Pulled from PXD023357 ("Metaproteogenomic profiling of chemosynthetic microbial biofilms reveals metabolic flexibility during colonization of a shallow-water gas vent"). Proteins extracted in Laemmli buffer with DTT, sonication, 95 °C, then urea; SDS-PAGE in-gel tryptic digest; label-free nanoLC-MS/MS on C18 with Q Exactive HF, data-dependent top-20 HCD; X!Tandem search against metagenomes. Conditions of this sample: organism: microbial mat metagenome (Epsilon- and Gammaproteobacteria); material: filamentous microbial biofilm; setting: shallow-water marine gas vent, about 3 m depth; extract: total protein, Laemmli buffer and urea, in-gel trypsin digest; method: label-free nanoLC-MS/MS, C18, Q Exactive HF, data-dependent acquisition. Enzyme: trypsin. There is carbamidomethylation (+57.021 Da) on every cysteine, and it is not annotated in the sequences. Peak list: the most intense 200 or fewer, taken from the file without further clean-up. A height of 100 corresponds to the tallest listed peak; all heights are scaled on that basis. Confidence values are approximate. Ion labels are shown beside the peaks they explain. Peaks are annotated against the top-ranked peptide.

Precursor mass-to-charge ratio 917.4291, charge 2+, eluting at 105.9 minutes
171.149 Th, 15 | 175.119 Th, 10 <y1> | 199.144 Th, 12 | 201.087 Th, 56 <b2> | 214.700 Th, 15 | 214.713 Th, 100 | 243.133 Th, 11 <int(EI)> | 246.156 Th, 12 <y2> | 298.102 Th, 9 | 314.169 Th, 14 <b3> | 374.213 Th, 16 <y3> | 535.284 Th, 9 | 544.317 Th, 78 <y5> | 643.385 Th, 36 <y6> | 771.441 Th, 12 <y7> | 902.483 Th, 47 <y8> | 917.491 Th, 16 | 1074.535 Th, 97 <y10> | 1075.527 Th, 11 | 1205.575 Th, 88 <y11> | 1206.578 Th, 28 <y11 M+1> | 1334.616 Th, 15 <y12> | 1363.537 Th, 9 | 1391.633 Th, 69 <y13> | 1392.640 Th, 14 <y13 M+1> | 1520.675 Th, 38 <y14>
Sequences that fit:
  AEIEGEMGDMQVGLQAR (99%)
Modified residues: none
Molecular formula: C74H124N22O28S2
Calculated mass: 1832.8397 Da
Intensity explained: 77%
Cleavages seen: 13 of 16
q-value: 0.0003
Neutral mass: 1832.844 Da
Order taken from the database: A1-E2, G8-D9, G13-L14